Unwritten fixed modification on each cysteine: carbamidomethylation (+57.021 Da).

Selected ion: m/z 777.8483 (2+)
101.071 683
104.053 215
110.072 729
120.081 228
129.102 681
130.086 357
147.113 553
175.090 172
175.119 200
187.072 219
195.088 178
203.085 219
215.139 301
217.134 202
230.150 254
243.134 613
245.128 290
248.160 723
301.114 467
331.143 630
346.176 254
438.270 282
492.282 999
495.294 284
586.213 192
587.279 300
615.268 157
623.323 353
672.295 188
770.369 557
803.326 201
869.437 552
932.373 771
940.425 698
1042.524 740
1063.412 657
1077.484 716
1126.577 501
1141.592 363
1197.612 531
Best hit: MAQFHGMEMPFTK (confidence 99%)
PTMs: none; Molecular formula: C69H103N17O18S3; Precursor error: -0.6 ppm; Bond coverage: 10 of 12; Protein's organism: Homo sapiens; Order not fixed by the main ion series: M1-A2, P10-F11
Fragment matches:
  492.282 y4
  932.373 b8
  110.072 H immonium
  248.160 y2
  1077.484 y9
  940.425 y8
  101.071 Q immonium
  129.102 y1-H2O
  1063.412 b9
  331.143 b3
  147.113 y1
  130.086 y1-NH3
  623.323 y5
  587.279 a5
  245.128 internal-PF
  230.150 y2-H2O
  346.176 internal-PFT
  120.081 F immonium
  203.085 b2
  104.053 M immonium
  217.134 internal-PF-CO
  803.326 b7
  672.295 b6
  195.088 internal-HG
  175.090 a2
  615.268 b5

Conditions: Sample: Homo sapiens. Recorded for this sample: strain: MCF7; material: whole cell lysate; extract: affinity pull-down on immobilised UNC0965 (biotinylated UNC0638). Digestion was done with trypsin. Instrument = Q Exactive. Fragment peaks have been charge-reduced to 1+ wherever their charge could be determined.